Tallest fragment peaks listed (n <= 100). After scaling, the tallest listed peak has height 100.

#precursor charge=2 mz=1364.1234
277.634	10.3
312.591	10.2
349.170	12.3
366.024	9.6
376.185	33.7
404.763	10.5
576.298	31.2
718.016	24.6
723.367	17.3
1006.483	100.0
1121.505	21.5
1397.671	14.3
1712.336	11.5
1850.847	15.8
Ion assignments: 349.17 -> y3+ +DSK, 723.37 -> y7+, 1006.48 -> y10+ +PDA, 1121.51 -> y11+ +D, 1850.85 -> y17+, 376.19 -> b3+ +FDL, 576.30 -> b5+ +VT
ID: FDLVTADDPNNQYLDPDAFGGIDSK (strong)
Molecular formula: C120H175N29O44; Monoisotopic mass: 2726.2348 Da; Precursor mass error: -0.9 ppm; Bond coverage: 7 of 24; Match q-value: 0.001; Protein: Phospholipase B-like protein A (plbA, Q550U9); Species: Dictyostelium discoideum; Precursor neutral mass: 2726.232 Da

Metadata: Sample source (organism): Dictyostelium discoideum. The study asks which proteins starved Dictyostelium discoideum amoebae secrete, to list candidate bacteriolytic effectors acting against Pseudomonas aeruginosa. Secreted proteins from a cell-free supernatant of starved cells were identified by LC-MS/MS in a single run. Cells starved 6 h at 50 million cells/mL in phosphate buffer-sorbitol with CaCl2; supernatant cleared by successive centrifugations and 0.22 µm filtration; proteins identified by ESI-LC-MS/MS on a Q Exactive. The sample: material: culture supernatant (secretome); treatment: starvation; time: 6 h; medium: phosphate buffer-sorbitol with 100 µM CaCl2. Proteins were cut into peptides with trypsin. The instrument was Q Exactive.